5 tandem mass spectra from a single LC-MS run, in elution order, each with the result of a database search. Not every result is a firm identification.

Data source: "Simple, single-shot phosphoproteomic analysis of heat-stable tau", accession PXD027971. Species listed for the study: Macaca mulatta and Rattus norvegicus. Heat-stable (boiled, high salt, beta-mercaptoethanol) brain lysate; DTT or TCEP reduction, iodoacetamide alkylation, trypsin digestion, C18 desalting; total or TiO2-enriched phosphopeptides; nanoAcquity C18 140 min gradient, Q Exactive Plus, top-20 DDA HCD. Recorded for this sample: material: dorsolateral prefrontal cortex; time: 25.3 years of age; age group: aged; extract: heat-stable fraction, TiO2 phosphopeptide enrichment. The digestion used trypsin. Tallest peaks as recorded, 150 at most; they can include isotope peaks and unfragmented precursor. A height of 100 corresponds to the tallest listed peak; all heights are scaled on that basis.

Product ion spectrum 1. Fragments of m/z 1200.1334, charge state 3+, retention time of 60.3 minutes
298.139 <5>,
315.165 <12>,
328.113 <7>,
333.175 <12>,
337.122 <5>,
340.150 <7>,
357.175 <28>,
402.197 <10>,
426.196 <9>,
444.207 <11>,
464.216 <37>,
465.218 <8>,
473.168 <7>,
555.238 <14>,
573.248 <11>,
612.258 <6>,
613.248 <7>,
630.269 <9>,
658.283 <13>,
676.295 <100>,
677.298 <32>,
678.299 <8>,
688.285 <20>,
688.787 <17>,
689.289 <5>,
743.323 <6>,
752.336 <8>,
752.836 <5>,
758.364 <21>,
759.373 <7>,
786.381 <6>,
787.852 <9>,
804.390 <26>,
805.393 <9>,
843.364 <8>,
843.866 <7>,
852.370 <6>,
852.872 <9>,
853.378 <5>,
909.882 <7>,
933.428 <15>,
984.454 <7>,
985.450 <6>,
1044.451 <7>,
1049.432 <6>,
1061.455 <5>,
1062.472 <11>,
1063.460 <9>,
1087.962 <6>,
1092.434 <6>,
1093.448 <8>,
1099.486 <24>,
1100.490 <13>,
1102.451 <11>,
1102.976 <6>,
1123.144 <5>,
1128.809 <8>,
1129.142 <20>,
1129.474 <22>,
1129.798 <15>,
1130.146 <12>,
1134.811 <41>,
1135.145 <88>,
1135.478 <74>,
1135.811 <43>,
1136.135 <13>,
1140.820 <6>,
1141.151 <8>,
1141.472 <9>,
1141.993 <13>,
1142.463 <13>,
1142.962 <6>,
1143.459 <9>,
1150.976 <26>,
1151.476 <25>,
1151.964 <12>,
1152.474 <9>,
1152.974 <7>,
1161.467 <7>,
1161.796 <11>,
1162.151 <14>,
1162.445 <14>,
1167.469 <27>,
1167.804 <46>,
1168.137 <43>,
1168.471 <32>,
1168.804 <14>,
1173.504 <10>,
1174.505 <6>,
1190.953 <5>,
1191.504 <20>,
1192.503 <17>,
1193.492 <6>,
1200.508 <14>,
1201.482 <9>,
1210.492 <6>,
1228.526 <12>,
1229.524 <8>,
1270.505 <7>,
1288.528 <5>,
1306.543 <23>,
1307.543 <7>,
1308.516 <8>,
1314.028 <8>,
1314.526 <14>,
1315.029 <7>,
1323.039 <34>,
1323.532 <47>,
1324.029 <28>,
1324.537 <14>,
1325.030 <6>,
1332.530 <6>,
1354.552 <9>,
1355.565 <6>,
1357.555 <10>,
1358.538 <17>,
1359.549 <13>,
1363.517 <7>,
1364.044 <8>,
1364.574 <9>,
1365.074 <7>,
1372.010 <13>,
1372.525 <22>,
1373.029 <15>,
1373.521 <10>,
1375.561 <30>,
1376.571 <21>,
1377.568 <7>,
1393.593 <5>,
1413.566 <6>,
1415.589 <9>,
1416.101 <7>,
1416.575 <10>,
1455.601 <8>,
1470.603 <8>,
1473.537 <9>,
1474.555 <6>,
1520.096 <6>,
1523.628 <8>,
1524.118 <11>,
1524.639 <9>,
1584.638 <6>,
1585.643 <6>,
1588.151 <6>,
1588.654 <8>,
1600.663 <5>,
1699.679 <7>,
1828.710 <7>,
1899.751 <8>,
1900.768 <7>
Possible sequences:
* NLESEGKPEDEGS[Phospho]TEDEAKS[Phospho]DEEEKPDMEGK: favoured, 70%
* NLESEGKPEDEGST[Phospho]EDEAKS[Phospho]DEEEKPDMEGK: outside chance, 25%
The fragments leave the site open.
Protein: Transcription elongation factor A like 5 (TCEAL5, F6XD25); Observed mass: 3597.378 Da
Peak identities, assuming the first:
315.165: y3-H2O
333.175: y3
340.150: b3-NH3
357.175: b3
402.197: int SEGK
426.196: b4-H2O
444.207: b4
464.216: y4
465.218: y4 isotope
473.168: int PDME
555.238: b5-H2O
573.248: b5
612.258: b6-H2O
613.248: b6-NH3
630.269: b6
658.283: y6-H2O
676.295: y6
677.298: y6 isotope
678.299: y6 2nd isotope
688.285: y12-H3PO4++
688.787: y12-H3PO4++ isotope
689.289: y12-H3PO4++ 2nd isotope
752.336: y13-H3PO4++
752.836: y13-H3PO4++ isotope
758.364: b7
759.373: b7 isotope
786.381: y7-H2O
787.852: y14-H3PO4++
804.390: y7
805.393: y7 isotope
852.370: y15-H3PO4++
852.872: y15-H3PO4++ isotope
853.378: y15-H3PO4++ 2nd isotope
909.882: y16-H3PO4++
933.428: y8
984.454: b9
985.450: b9 isotope
1044.451: y9-H2O
1062.472: y9
1099.486: b10
1100.490: b10 isotope
1167.469: parent-H3PO4+++
1167.804: parent-H3PO4+++ isotope
1168.137: parent-H3PO4+++ 2nd isotope
1168.471: parent-H3PO4+++ 3rd isotope
1173.504: y10-H2O
1174.505: y10-H2O isotope
1191.504: y10
1192.503: y10 isotope
1228.526: b11
1229.524: b11 isotope
1288.528: y11-H2O
1306.543: y11
1307.543: y11 isotope
1372.010: y24-H3PO4++
1375.561: y12-H3PO4
1376.571: y12-H3PO4 isotope
1377.568: y12-H3PO4 2nd isotope
1473.537: y12
1699.679: b16-H3PO4
1828.710: b17-H3PO4
1899.751: b18-H3PO4
1900.768: b18-H3PO4 isotope

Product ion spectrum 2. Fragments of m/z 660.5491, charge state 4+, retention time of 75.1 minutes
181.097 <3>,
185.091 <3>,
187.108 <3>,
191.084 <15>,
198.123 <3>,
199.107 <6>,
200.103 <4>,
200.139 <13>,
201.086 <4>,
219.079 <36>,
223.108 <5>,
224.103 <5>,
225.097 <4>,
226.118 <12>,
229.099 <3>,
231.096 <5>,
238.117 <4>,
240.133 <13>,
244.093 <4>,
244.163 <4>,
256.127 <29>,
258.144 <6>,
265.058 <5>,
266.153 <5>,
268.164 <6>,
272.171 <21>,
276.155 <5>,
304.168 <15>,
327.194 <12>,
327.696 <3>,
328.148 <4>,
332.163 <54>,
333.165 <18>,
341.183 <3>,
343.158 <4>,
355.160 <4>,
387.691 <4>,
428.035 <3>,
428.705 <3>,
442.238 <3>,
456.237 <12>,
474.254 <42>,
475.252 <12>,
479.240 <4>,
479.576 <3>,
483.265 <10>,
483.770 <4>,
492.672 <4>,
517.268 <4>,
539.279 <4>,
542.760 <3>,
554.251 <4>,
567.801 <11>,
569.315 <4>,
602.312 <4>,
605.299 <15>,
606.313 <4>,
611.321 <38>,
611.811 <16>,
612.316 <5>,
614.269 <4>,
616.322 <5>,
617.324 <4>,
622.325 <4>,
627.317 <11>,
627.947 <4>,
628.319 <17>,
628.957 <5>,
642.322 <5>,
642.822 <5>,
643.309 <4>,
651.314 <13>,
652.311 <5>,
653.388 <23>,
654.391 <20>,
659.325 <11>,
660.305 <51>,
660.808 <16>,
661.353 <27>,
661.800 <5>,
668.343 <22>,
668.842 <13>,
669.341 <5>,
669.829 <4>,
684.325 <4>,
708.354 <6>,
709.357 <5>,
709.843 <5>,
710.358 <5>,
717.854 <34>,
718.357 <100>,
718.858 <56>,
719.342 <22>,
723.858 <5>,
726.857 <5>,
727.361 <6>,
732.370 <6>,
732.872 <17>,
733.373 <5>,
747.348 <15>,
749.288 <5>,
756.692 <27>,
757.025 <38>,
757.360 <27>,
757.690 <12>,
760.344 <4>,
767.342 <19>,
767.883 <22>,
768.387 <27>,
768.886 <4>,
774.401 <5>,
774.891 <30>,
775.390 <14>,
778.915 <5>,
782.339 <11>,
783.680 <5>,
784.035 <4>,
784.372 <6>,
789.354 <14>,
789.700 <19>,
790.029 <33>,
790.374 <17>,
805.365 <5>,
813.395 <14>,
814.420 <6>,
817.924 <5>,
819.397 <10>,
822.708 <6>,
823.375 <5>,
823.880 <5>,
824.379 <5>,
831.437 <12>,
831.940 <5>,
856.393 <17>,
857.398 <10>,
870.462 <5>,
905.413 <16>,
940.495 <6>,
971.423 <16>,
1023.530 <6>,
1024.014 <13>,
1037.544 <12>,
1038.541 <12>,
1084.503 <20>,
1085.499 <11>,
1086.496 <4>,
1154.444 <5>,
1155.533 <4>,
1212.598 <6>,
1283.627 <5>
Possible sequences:
* SSVSSRQS[Phospho]DENVAKLDHNMPTEK: outside chance, 35%
* SS[Phospho]VSSRQSDENVAKLDHNMPTEK: outside chance, 25%
* S[Phospho]SVSSRQSDENVAKLDHNMPTEK: outside chance, 15%
* SSVS[Phospho]SRQSDENVAKLDHNMPTEK: outside chance, 10%
The fragments leave the site open.
Observed mass: 2638.167 Da
Peak identities, assuming the first:
256.127: b3-H2O
258.144: y2-H2O
276.155: y2
328.148: int PTE
343.158: b4-H2O
428.705: y7++
456.237: y4-H2O
474.254: y4
542.760: y9++
605.299: y5
642.322: y11++
642.822: y11++ isotope
719.342: y6
732.370: b7
733.373: b7 isotope
760.344: y19+++
789.354: y20+++
813.395: y14++
856.393: y7
857.398: y7 isotope
905.413: y16-H3PO4++
971.423: y8
1084.503: y9
1085.499: y9 isotope
1086.496: y9 2nd isotope
1212.598: y10
1283.627: y11

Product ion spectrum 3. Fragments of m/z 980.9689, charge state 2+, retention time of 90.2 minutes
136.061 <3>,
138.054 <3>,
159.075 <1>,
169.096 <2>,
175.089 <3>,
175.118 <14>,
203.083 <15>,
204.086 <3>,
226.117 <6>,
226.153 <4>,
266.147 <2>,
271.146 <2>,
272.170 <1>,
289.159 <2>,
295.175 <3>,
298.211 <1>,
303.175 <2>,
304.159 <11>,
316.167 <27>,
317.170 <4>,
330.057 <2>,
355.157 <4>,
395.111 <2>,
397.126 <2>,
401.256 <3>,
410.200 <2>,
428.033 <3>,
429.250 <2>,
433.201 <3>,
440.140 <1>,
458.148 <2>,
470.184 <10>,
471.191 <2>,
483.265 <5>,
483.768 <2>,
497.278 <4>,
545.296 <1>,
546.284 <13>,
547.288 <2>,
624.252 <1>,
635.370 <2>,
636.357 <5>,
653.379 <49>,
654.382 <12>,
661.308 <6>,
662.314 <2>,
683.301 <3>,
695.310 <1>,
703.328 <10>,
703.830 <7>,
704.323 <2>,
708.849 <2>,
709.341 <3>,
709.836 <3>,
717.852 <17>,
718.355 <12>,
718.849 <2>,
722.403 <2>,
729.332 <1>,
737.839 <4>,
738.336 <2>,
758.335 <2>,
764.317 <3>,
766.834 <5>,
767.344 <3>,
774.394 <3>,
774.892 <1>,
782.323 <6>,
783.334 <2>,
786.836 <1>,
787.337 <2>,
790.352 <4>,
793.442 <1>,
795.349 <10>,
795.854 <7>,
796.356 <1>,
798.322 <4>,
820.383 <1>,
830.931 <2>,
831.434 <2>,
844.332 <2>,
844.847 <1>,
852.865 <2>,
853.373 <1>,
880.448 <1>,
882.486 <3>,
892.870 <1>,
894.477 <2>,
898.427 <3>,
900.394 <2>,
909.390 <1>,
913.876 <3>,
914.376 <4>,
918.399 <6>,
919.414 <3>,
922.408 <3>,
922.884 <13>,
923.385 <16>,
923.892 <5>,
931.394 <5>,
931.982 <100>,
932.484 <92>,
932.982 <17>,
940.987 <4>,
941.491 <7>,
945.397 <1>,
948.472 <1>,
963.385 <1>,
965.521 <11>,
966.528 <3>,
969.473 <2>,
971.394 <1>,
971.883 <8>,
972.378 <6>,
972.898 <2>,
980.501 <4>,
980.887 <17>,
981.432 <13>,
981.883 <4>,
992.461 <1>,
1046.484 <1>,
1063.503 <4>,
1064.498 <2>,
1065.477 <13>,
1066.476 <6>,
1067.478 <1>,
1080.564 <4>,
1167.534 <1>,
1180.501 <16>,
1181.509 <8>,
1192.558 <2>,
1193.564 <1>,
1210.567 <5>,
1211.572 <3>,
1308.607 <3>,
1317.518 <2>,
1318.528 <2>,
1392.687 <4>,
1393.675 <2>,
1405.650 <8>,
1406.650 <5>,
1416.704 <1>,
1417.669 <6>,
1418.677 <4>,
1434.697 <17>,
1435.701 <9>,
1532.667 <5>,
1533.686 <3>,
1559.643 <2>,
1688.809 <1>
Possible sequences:
* MALLPQEDATAS[Phospho]PPRQR: secure, 98%
Observed mass: 1959.923 Da; Stretches of unproven order: M1-A2, P5-D8, T10-A11, P13-R15
Peak identities:
175.089: a2
175.118: y1
203.083: b2
204.086: b2 isotope
226.117: int PQ
298.211: int ALL
303.175: y2
316.167: b3
317.170: b3 isotope
355.157: int PQE
401.256: a4
429.250: b4
470.184: int PQED
471.191: int PQED isotope
483.265: y9-H3PO4++
483.768: y9-H3PO4++ isotope
653.379: y5
654.382: y5 isotope
717.852: y13-H3PO4++
718.355: y13-H3PO4++ isotope
722.403: y6-H3PO4
766.834: y13++
774.394: y14-H3PO4++
774.892: y14-H3PO4++ isotope
793.442: y7-H3PO4
820.383: y6
830.931: y15-H3PO4++
831.434: y15-H3PO4++ isotope
894.477: y8-H3PO4
898.427: b8
931.982: parent-H3PO4++
932.484: parent-H3PO4++ isotope
932.982: parent-H3PO4++ 2nd isotope
965.521: y9-H3PO4
966.528: y9-H3PO4 isotope
969.473: b9
992.461: y8
1063.503: y9
1064.498: y9 isotope
1210.567: b12-H3PO4
1211.572: b12-H3PO4 isotope
1434.697: y13-H3PO4
1435.701: y13-H3PO4 isotope
1532.667: y13

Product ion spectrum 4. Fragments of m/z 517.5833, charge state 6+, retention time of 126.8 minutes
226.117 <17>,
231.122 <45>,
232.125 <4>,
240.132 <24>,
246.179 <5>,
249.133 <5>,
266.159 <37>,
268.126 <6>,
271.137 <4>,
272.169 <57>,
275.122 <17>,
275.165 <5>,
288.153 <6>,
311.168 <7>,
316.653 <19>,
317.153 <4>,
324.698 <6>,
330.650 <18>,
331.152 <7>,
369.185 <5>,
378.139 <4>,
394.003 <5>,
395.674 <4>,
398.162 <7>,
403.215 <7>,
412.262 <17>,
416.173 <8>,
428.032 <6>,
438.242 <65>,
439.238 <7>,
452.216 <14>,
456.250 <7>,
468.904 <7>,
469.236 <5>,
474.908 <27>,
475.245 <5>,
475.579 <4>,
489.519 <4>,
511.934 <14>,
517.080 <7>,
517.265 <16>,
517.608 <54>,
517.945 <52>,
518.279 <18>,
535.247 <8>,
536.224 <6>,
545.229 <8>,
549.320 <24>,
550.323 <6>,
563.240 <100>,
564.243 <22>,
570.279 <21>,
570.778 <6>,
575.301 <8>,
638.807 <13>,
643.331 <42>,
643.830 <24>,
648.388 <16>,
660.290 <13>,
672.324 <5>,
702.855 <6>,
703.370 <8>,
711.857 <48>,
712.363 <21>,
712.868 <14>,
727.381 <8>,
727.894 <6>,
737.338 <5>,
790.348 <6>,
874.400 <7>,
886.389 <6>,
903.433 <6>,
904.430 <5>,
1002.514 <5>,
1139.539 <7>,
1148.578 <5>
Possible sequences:
* GDKDFPPAAAQVAHQKPHASMDKHPS[Phospho]PR: uncertain, 60%
Observed mass: 3099.456 Da
Peak identities:
240.132: int PAA
271.137: int AAQ
272.169: y2
288.153: y5-H3PO4++
311.168: int PAAA
330.650: b6++
331.152: b6++ isotope
398.162: b4-H2O
416.173: b4
438.242: y4-H3PO4
535.247: a5
536.224: y4
545.229: b5-H2O
563.240: b5
564.243: b5 isotope
575.301: y5-H3PO4
660.290: b6
903.433: y16-H3PO4++

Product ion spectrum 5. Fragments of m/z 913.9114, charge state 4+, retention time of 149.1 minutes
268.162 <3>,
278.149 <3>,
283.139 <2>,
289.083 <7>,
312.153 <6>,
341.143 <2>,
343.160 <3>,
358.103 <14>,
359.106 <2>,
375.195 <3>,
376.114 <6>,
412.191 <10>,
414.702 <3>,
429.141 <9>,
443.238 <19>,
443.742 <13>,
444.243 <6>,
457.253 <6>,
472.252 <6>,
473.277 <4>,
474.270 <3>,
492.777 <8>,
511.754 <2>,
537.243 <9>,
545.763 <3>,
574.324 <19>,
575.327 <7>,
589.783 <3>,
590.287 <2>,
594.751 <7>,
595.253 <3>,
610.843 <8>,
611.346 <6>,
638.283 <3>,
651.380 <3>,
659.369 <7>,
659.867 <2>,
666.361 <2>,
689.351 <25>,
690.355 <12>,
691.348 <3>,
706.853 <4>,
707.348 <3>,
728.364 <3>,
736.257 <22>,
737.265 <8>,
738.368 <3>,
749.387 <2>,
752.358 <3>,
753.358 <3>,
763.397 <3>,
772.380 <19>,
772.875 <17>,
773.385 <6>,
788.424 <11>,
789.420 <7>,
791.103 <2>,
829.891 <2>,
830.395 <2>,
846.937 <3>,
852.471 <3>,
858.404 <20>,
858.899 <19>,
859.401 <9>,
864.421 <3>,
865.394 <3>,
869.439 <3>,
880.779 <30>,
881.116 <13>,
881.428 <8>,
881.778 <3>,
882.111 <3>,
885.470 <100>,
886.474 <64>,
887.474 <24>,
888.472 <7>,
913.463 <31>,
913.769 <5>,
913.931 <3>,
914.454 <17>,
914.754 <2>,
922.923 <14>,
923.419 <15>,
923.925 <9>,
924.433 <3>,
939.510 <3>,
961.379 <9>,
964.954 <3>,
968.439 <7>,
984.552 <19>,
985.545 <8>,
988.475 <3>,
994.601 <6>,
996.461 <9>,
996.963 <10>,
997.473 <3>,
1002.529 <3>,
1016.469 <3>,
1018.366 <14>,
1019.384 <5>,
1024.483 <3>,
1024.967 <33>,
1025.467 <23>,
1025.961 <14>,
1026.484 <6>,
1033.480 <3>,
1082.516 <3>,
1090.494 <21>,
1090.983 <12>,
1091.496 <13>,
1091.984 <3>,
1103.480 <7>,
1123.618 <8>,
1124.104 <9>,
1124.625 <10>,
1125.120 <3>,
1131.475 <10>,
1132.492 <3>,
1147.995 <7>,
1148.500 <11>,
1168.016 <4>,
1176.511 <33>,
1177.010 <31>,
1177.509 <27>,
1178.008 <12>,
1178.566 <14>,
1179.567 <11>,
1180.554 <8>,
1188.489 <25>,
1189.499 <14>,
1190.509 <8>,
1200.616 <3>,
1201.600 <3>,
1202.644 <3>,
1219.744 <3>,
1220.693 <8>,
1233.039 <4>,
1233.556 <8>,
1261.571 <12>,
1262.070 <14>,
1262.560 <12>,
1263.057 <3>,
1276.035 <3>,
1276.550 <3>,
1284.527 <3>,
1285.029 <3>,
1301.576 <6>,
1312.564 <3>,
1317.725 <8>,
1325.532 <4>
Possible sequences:
* ARDS[Phospho]PEPGAGLGIGDMGFEGDMGAAGGDGELGSPLRR: probable, 90%
Observed mass: 3651.616 Da; Stretches of unproven order: A1-E6, P7-A9, G10-L11, G23-D28, G29-R37
Peak identities:
283.139: int PGAG
343.160: int GIGD
412.191: b4-H3PO4
492.777: y9++
545.763: b12-H3PO4++
594.751: b12++
595.253: b12++ isotope
638.283: b6-H3PO4
706.853: y15++
707.348: y15++ isotope
736.257: b6
737.265: b6 isotope
772.380: y16++
772.875: y16++ isotope
829.891: y17++
830.395: y17++ isotope
858.404: y18++
858.899: y18++ isotope
859.401: y18++ 2nd isotope
922.923: y19++
923.419: y19++ isotope
923.925: y19++ 2nd isotope
924.433: y19++ 3rd isotope
961.379: b9
984.552: y9
996.461: y20++
996.963: y20++ isotope
997.473: y20++ 2nd isotope
1016.469: y21-NH3++
1024.967: y21++
1025.467: y21++ isotope
1025.961: y21++ 2nd isotope
1090.494: y22++
1103.480: a11
1131.475: b11
1147.995: y23++
1148.500: y23++ isotope
1176.511: y24++
1177.010: y24++ isotope
1177.509: y24++ 2nd isotope
1178.008: y24++ 3rd isotope
1188.489: b12
1189.499: b12 isotope
1190.509: b12 2nd isotope
1233.039: y25++
1261.571: y26++
1262.070: y26++ isotope
1301.576: b13